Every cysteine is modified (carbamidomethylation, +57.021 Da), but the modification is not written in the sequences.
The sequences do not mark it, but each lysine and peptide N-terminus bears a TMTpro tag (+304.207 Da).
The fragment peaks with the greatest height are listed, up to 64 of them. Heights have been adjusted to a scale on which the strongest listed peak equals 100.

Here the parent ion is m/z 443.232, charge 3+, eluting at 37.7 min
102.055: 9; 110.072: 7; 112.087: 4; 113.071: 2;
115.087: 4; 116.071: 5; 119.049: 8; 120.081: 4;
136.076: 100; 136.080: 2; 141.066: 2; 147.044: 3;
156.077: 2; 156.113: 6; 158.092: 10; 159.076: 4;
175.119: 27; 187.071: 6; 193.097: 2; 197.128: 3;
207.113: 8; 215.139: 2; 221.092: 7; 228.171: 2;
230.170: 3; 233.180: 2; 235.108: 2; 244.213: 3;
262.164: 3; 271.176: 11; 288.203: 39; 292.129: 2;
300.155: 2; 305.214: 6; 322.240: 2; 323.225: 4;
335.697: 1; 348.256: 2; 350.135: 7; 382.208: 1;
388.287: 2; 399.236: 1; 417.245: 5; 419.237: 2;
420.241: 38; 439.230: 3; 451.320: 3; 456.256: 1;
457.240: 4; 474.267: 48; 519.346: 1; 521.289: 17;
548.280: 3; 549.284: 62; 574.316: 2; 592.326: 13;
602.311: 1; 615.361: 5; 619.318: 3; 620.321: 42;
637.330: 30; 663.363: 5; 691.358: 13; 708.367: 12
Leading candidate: DEAAYGELR (prob. 0.99)
Modified residues: only the fixed ones
Molecular formula: C51[13C]7H91N13[15N]2O20
Backbone bonds with an ion: 8 of 8
Species: Homo sapiens
Order not fixed by the main ion series: none
Fragment matches: {"175.12": "y1", "288.20": "y2", "417.25": "y3", "474.27": "y4", "637.33": "y5", "708.37": "y6", "420.24": "b1", "549.28": "b2", "620.32": "b3", "691.36": "b4", "158.09": "y1-NH3", "271.18": "y2-NH3", "399.24": "y3-H2O", "456.26": "y4-H2O", "457.24": "y4-NH3", "619.32": "y5-H2O", "602.31": "b3-H2O", "521.29": "a2", "592.33": "a3", "663.36": "a4", "159.08": "internal-GE-CO", "187.07": "internal-GE", "193.10": "internal-YG-CO", "207.11": "internal-AY-CO", "221.09": "internal-YG", "235.11": "internal-AY", "292.13": "internal-AYG", "300.16": "internal-GEL", "350.14": "internal-YGE", "102.06": "immonium E", "112.09": "immonium R-NH3", "136.08": "immonium Y", "305.21": "cleaved tag"}

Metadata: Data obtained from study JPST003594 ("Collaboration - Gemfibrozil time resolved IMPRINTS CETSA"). Species sampled: Homo sapiens. Recorded for this sample: strain: PC3; fraction: 17. Peptides were produced with trypsin as the protease. Mass spectrometer: Q Exactive. Fragmentation method: HCD.